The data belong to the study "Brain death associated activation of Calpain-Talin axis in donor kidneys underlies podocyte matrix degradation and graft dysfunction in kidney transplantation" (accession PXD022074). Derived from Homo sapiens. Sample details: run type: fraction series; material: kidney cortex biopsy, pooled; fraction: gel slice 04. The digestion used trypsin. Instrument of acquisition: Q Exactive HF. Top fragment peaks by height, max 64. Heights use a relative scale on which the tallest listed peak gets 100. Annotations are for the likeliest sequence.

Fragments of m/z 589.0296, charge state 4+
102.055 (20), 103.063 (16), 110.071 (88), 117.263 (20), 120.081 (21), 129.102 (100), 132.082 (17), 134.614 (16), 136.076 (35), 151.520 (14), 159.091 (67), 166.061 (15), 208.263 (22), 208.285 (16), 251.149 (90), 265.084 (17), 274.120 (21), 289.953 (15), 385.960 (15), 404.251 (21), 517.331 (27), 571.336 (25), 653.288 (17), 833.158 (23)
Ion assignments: y1-H2O 129.102, b2 251.149, H immonium 110.071, W immonium 159.091, y4 517.331, F immonium 120.081, y3 404.251, internal SW 274.120, E immonium 102.055, b10^2 653.288
Likeliest peptide: LHQFFRDMDDEESWIKEK, low